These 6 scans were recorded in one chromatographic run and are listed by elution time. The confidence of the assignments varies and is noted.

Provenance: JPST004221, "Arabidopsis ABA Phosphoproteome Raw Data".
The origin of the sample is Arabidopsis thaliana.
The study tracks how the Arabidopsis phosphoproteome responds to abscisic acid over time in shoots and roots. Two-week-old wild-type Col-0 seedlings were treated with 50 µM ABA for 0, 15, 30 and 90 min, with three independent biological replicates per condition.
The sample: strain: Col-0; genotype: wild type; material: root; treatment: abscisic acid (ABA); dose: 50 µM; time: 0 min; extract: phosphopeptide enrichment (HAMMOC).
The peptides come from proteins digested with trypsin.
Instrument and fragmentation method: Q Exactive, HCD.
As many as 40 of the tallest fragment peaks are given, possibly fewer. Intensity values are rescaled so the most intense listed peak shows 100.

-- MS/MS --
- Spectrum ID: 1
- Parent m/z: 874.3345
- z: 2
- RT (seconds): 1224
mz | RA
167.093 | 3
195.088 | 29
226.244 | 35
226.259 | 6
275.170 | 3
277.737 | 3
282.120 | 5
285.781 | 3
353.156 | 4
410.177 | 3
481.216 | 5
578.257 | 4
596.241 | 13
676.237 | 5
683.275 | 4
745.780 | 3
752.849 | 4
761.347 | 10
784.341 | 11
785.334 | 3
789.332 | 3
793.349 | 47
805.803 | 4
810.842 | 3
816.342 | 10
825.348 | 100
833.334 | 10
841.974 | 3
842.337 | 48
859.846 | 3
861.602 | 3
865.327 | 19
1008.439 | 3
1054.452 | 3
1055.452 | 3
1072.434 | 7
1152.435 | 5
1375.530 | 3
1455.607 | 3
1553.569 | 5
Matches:
1) HGSAGADSEM[Oxidation]LSM[Oxidation]S[Phospho]QK [70%]
2) HGSAGADSEM[Oxidation]LS[Phospho]M[Oxidation]SQK [25%]
Interpreted peaks (best match): 275.170 (y2), 676.237 (y5), 789.332 (y6), 1152.435 (y9), 1553.569 (y14), 805.803 (y15^2), 195.088 (b2), 282.120 (b3), 353.156 (b4), 410.177 (b5), 481.216 (b6), 596.241 (b7), 683.275 (b8), 1072.434 (b11), 578.257 (y5-98), 1054.452 (y9-98), 1455.607 (y14-98), 1008.439 (b11-64), 1375.530 (b14-98), 167.093 (a2), 825.348 (precursor-98^2), 842.337 (precursor-64^2), 865.327 (precursor-18^2), 1055.452 (y9-98 iso1)

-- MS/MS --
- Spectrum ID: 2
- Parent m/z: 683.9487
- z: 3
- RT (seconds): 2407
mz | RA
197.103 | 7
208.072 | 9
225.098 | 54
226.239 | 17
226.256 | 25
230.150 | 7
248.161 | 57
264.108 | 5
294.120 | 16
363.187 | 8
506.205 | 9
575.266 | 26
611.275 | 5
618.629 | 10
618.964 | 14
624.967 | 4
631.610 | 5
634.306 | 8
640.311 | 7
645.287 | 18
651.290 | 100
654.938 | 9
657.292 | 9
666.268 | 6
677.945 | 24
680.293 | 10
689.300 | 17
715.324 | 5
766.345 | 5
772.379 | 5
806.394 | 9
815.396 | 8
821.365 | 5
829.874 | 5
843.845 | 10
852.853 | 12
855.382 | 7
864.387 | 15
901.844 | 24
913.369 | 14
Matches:
1) SHS[Phospho]QTFSRPLSS[Phospho]PDDTK [75%]
2) SHS[Phospho]QTFSRPLS[Phospho]SPDDTK [15%]
Interpreted peaks (best match): 248.161 (y2), 363.187 (y3), 575.266 (y5), 715.324 (y12^2), 829.874 (y14^2), 913.369 (y15^2), 654.938 (y16^3), 225.098 (b2), 506.205 (b8^2), 611.275 (b10^2), 901.844 (b15^2), 230.150 (y2-18), 821.365 (y14-17^2), 864.387 (y15-98^2), 294.120 (b3-98), 689.300 (b12-98^2), 852.853 (b15-98^2), 197.103 (a2), 651.290 (precursor-98^3), 677.945 (precursor-18^3)

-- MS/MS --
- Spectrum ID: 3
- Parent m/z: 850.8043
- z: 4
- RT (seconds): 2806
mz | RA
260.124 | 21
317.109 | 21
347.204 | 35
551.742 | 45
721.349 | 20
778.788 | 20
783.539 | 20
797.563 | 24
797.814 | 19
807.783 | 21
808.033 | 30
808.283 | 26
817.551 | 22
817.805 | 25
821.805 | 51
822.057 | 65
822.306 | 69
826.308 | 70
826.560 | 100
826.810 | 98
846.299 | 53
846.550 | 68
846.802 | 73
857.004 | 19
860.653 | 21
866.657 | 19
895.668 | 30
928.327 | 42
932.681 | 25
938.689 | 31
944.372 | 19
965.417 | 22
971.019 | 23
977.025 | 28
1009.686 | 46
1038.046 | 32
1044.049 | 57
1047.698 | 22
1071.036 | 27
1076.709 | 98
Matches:
1) TASNDES[Phospho]SSFDGHDEEDS[Phospho]VEHDESTADTAR [20%]
2) TASNDESS[Phospho]SFDGHDEEDS[Phospho]VEHDESTADTAR [20%]
3) TASNDESSS[Phospho]FDGHDEEDS[Phospho]VEHDESTADTAR [20%]
4) TASNDES[Phospho]SS[Phospho]FDGHDEEDSVEHDESTADTAR [5%]
5) other [35%]
Interpreted peaks (best match): 347.204 (y3), 721.349 (y7), 965.417 (y9), 551.742 (y10^2), 928.327 (y24^3), 1009.686 (y26^3), 1047.698 (y27^3), 1076.709 (y28^3), 807.783 (y28^4), 260.124 (b3), 944.372 (y17-98^2), 826.308 (precursor-98^4), 846.299 (precursor-18^4), 846.550 (precursor-17^4), 317.109 (internal SND), 808.033 (y28^4 iso1), 808.283 (y28^4 iso2), 826.560 (precursor-98^4 iso1), 826.810 (precursor-98^4 iso2), 846.802 (precursor-17^4 iso1)

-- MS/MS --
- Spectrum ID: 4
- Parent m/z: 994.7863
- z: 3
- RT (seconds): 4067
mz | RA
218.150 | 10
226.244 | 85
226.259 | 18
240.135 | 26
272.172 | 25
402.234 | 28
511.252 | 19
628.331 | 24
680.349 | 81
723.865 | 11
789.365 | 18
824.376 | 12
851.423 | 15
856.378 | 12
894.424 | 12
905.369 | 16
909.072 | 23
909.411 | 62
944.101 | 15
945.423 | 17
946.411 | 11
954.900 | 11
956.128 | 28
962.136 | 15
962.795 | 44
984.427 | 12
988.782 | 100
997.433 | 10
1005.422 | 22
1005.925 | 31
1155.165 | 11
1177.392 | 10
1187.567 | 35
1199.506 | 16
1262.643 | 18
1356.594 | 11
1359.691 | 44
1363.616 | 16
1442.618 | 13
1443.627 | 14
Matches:
1) EKPSS[Phospho]PPTFDDGPTSPPASLHEPEPSAK [75%]
2) EKPS[Phospho]SPPTFDDGPTSPPASLHEPEPSAK [15%]
Interpreted peaks (best match): 218.150 (y2), 402.234 (y4), 628.331 (y6), 894.424 (y8), 1262.643 (y12), 1359.691 (y13), 680.349 (y13^2), 723.865 (y14^2), 851.423 (y17^2), 1187.567 (y23^2), 909.072 (y26^3), 240.135 (b2-18), 511.252 (b5-98), 988.782 (precursor-18^3), 909.411 (y26^3 iso1)

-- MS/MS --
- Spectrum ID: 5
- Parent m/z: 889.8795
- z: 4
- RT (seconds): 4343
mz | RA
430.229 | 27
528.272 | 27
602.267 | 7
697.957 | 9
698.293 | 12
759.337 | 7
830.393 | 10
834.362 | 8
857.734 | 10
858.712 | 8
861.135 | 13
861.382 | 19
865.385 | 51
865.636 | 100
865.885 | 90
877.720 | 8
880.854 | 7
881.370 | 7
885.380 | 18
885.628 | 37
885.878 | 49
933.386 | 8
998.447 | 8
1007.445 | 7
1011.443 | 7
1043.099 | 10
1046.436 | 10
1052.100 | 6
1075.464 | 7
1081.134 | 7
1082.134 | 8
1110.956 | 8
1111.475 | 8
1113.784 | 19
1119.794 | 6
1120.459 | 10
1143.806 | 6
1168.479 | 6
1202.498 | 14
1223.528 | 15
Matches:
1) KAWEEDTFSELEGDDHTAGSES[Phospho]PKAEAEPDAK [65%]
2) KAWEEDTFSELEGDDHTAGS[Phospho]ESPKAEAEPDAK [15%]
3) KAWEEDTFSELEGDDHT[Phospho]AGSESPKAEAEPDAK [5%]
Interpreted peaks (best match): 430.229 (y4), 830.393 (y8), 528.272 (y10^2), 834.362 (y16^2), 602.267 (y17^3), 1046.436 (y20^2), 697.957 (y20^3), 1110.956 (y21^2), 1119.794 (y30^3), 759.337 (b6), 1007.445 (b8), 1223.528 (b10), 933.386 (b25^3), 1043.099 (b28^3), 1075.464 (b29^3), 1113.784 (b30^3), 1202.498 (b22-98^2), 865.385 (precursor-98^4), 885.380 (precursor-18^4), 885.628 (precursor-17^4), 698.293 (y20^3 iso1), 865.636 (precursor-98^4 iso1), 865.885 (precursor-98^4 iso2), 885.878 (precursor-17^4 iso1)

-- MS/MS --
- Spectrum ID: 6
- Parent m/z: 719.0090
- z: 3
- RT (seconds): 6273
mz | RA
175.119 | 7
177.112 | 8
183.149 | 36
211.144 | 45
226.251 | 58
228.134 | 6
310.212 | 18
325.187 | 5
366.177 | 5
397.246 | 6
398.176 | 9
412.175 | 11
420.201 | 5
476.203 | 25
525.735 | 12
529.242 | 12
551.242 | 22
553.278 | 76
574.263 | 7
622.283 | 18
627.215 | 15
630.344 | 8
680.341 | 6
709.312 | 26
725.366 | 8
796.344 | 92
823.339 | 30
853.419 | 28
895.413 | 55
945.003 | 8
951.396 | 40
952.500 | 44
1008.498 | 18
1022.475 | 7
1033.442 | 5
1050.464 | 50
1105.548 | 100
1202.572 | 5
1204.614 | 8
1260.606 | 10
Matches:
1) Y[Phospho]PQSAPVQVPLVSSAMMNR [65%]
2) YPQS[Phospho]APVQVPLVSSAMMNR [35%]
Interpreted peaks (best match): 175.119 (y1), 420.201 (y3), 551.242 (y4), 622.283 (y5), 709.312 (y6), 796.344 (y7), 895.413 (y8), 1008.498 (y9), 1105.548 (y10), 553.278 (y10^2), 1204.614 (y11), 627.215 (b5), 823.339 (b7), 951.396 (b8), 1050.464 (b9), 1260.606 (b11), 1033.442 (b9-17), 1022.475 (a9), 183.149 (internal PL-28), 211.144 (internal PL), 228.134 (internal VQ), 310.212 (internal VPL), 325.187 (internal PVQ), 397.246 (internal PLVS)